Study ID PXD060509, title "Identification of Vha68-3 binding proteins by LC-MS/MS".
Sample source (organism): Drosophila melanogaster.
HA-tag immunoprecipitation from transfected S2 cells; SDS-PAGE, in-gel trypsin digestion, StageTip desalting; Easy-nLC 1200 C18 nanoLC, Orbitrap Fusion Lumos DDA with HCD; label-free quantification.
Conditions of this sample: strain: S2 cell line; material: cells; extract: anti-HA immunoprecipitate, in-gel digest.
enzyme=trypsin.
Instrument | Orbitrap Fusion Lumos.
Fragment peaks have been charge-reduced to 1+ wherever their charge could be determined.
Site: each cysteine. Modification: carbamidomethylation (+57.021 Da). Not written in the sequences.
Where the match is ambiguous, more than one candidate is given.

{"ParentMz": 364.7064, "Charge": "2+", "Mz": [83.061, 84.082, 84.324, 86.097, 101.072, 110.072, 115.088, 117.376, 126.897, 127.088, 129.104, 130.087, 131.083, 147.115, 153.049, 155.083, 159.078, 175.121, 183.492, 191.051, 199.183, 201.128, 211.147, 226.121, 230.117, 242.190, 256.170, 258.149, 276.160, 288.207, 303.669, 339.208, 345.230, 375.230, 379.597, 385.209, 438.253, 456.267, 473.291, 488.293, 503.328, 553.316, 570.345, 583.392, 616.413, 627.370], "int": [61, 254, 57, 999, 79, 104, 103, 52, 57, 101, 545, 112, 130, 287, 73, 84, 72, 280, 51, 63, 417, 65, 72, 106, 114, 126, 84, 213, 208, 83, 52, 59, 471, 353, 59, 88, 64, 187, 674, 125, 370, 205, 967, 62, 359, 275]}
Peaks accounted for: 175.12 (y1), 288.21 (y2), 345.23 (y3), 473.29 (y4), 570.35 (y5), 627.37 (y6), 159.08 (b2), 456.27 (y4-NH3), 553.32 (y5-NH3), 131.08 (a2), 127.09 (internal GP-CO), 155.08 (internal GP), 226.12 (internal PQ), 86.10 (imm(L/I)), 101.07 (imm(Q))
Candidate peptides: {"TGPQGLR": 0.99}
Mods: none
Molecular formula: C30H53N11O10
Calculated monoisotopic mass: 727.3977 Da
Matched intensity: 50%
Backbone bonds with an ion: 6 of 6
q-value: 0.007
Protein match: LD23647p (Dmel\CG5787, Q9VK59)
Precursor neutral mass: 727.398 Da